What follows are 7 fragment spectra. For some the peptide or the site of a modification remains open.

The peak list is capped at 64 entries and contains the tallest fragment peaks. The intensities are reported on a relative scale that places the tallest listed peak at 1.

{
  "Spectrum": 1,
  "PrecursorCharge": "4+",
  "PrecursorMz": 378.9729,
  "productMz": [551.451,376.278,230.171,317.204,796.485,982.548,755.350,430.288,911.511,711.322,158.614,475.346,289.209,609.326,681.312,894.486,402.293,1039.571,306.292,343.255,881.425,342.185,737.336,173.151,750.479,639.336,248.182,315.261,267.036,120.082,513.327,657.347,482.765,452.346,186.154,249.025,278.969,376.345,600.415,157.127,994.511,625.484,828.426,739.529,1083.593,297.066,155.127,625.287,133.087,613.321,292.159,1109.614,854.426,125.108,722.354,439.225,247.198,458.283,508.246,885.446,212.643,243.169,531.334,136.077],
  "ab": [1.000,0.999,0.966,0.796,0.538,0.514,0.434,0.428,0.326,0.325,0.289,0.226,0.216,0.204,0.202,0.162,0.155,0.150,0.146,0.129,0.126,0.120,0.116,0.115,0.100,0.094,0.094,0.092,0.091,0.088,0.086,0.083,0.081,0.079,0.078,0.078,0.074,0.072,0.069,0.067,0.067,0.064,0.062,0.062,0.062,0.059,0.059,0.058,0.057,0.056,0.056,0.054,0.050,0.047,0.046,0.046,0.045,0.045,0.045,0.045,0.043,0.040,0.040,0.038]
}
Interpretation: [TMT6plex]-SLTADVALVK[TMT6plex] and a calcium ion in place of two protons (+37.947 Da), position not fixed by the fragments (confidence 90%)
Neutral mass: 1511.862 Da
Ions assigned: [(230.171, "tag ion"), (289.209, "a1"), (317.204, "b1"), (376.278, "y1"), (402.293, "a2"), (430.288, "b2"), (475.346, "y2"), (513.327, "b3-H2O"), (531.334, "b3"), (737.336, "b5-H2O"), (755.350, "b5"), (894.486, "y6-NH3"), (911.511, "y6"), (982.548, "y7"), (1083.593, "y8")]

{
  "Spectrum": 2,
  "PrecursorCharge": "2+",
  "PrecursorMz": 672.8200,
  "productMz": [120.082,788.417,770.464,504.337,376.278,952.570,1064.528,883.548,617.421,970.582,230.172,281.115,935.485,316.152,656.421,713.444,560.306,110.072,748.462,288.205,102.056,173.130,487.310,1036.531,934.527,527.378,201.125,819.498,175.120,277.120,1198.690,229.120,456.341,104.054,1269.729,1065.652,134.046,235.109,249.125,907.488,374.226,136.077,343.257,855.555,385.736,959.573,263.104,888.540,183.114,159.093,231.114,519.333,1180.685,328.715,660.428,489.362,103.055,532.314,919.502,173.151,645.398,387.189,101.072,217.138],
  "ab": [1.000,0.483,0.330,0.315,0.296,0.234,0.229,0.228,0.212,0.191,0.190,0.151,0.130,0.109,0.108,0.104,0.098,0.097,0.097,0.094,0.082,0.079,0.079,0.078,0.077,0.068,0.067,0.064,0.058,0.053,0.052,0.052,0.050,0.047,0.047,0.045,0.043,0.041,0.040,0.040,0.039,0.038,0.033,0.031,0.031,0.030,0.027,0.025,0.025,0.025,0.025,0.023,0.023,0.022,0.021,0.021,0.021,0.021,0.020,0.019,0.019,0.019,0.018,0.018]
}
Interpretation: [TMT6plex]-GSWLDFEFD (confidence 99%)
Formula: C61[13C]4H86N11[15N]O19
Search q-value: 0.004
Neutral mass: 1343.625 Da
Ions assigned: [(102.056, "immonium E"), (120.082, "immonium F"), (134.046, "y1"), (159.093, "immonium W"), (230.172, "tag ion"), (263.104, "y2-H2O"), (281.115, "y2"), (374.226, "b2"), (532.314, "a3"), (560.306, "b3"), (788.417, "b5"), (907.488, "a6"), (935.485, "b6"), (1036.531, "a7"), (1064.528, "b7")]

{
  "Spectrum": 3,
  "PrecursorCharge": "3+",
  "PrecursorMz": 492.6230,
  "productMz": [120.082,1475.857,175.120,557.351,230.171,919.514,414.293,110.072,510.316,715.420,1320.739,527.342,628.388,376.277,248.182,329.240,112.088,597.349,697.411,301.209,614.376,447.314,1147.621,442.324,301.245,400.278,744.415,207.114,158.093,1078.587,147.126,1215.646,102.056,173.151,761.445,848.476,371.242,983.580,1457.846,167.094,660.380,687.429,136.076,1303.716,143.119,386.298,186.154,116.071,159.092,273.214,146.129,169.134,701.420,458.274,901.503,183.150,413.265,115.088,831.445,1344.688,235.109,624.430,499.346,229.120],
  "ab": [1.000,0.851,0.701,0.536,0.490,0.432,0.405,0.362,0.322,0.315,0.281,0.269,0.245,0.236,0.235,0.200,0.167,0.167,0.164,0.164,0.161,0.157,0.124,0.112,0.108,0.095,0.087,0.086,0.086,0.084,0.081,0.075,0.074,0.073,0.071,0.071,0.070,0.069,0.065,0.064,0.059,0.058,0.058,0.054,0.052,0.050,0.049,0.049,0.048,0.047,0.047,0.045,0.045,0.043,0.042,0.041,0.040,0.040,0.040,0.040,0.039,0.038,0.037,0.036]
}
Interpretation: [TMT6plex]-VLDASFSPVRR (confidence 99%)
Formula: C63[13C]4H111N18[15N]O18
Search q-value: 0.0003
Neutral mass: 1474.847 Da
Ions assigned: [(112.088, "immonium R-NH3"), (120.082, "immonium F"), (158.093, "y1-NH3"), (175.120, "y1"), (207.114, "internal SF-CO"), (229.120, "internal LD"), (230.171, "tag ion"), (235.109, "internal SF"), (301.245, "a1"), (329.240, "b1"), (413.265, "y3-NH3"), (442.324, "b2"), (510.316, "y4-NH3"), (527.342, "y4"), (557.351, "b3"), (597.349, "y5-NH3"), (614.376, "y5"), (628.388, "b4"), (687.429, "a5"), (697.411, "b5-H2O"), (715.420, "b5"), (744.415, "y6-NH3"), (761.445, "y6"), (831.445, "y7-NH3"), (848.476, "y7"), (901.503, "y8-H2O"), (919.514, "y8"), (1147.621, "y10"), (1475.857, "precursor")]

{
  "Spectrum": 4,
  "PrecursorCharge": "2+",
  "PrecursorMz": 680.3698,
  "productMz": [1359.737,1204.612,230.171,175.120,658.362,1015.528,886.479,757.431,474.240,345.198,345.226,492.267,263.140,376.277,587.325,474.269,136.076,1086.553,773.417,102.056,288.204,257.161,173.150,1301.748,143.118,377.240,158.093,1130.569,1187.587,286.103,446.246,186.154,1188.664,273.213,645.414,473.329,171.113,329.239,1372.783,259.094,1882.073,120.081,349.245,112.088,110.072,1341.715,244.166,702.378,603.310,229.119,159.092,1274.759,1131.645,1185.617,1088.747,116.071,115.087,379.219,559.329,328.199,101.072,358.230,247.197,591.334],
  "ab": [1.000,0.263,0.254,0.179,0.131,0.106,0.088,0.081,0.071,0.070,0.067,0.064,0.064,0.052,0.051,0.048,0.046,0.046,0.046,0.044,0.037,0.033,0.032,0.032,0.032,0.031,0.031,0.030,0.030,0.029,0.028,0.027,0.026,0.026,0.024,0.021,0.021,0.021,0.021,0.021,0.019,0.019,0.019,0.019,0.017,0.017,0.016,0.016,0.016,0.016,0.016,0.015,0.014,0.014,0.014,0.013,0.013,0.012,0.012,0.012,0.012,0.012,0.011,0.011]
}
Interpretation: [TMT6plex]-DEIAVEEAVR (confidence 99%)
Formula: C55[13C]4H99N14[15N]O21
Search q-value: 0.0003
Neutral mass: 1358.725 Da
Ions assigned: [(102.056, "immonium E"), (112.088, "immonium R-NH3"), (158.093, "y1-NH3"), (175.120, "y1"), (230.171, "tag ion"), (257.161, "y2-NH3"), (328.199, "y3-NH3"), (345.198, "b1"), (345.226, "y3"), (446.246, "a2"), (474.240, "b2"), (474.269, "y4"), (559.329, "a3"), (587.325, "b3"), (603.310, "y5"), (658.362, "b4"), (702.378, "y6"), (757.431, "b5"), (773.417, "y7"), (886.479, "b6"), (1086.553, "b8"), (1185.617, "b9"), (1359.737, "precursor")]

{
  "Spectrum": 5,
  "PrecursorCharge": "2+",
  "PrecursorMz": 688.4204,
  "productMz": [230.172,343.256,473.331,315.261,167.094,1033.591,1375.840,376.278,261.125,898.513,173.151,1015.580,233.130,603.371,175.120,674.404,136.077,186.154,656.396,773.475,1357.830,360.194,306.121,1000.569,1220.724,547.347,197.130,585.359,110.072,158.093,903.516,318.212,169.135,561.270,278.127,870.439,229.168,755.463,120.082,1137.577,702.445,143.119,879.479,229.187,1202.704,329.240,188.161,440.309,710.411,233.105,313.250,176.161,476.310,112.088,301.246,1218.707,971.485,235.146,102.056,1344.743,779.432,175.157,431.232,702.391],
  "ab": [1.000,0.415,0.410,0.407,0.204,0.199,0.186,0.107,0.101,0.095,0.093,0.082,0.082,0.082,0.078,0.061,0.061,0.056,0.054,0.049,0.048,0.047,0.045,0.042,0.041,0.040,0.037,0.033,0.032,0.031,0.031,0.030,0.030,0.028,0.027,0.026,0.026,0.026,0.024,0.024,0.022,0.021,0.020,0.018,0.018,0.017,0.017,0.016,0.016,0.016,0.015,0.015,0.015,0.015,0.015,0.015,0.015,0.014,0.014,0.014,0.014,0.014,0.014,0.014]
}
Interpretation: unknown
Neutral mass: 1374.826 Da

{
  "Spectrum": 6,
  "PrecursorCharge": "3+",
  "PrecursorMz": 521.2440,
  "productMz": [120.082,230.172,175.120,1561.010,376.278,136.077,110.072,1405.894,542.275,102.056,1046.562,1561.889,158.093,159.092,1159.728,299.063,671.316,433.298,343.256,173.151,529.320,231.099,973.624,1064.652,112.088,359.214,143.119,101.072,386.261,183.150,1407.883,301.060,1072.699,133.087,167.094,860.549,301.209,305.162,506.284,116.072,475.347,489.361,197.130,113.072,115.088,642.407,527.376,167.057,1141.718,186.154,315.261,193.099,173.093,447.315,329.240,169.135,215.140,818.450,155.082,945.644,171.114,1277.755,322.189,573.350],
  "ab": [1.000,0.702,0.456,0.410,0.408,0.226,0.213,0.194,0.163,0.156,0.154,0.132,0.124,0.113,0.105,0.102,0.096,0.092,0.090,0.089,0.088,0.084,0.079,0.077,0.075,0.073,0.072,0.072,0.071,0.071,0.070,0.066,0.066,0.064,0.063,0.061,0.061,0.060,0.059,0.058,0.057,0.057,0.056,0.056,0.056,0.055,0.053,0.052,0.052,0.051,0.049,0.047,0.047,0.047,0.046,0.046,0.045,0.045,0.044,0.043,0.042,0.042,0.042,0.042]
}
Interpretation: TEEEIAAFEGYFR (confidence 80%); or something else (confidence 20%)
Neutral mass: 1560.710 Da
Ions assigned: [(102.056, "immonium E"), (112.088, "immonium R-NH3"), (120.082, "immonium F"), (136.077, "immonium Y"), (158.093, "y1-NH3"), (175.120, "y1"), (231.099, "b2"), (305.162, "y2-NH3"), (322.189, "y2"), (542.275, "y4"), (671.316, "y5")]

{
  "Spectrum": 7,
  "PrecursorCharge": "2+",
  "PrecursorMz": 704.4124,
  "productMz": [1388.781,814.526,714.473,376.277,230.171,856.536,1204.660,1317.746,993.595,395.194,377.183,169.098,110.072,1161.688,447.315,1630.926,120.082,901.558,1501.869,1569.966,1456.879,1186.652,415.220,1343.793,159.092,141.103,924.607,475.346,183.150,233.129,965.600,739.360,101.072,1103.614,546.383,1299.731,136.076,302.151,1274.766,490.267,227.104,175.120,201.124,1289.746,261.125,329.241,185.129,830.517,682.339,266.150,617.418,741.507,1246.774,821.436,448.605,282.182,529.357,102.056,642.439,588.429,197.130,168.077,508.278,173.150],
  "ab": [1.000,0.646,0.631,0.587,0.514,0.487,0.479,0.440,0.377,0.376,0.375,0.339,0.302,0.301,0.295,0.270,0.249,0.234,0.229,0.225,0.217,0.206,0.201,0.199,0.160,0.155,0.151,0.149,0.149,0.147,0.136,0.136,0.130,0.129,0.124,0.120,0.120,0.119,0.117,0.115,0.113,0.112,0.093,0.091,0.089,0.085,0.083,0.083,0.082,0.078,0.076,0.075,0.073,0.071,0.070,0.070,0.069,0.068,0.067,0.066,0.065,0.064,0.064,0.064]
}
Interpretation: [TMT6plex]-VLSIVDHPALD (confidence 90%)
Formula: C61[13C]4H107N14[15N]O19
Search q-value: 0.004
Neutral mass: 1406.810 Da
Ions assigned: [(110.072, "immonium H"), (230.171, "tag ion"), (329.241, "b1"), (415.220, "y4"), (529.357, "b3"), (642.439, "b4"), (741.507, "b5"), (856.536, "b6"), (965.600, "a7"), (993.595, "b7"), (1161.688, "b9"), (1246.774, "a10"), (1274.766, "b10")]

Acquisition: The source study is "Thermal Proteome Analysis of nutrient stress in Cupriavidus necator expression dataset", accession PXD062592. Organism: Cupriavidus necator H16. The protein sample was treated with trypsin for digestion. Run on Q Exactive. Charge deconvolution was applied to those fragments whose charge was readable.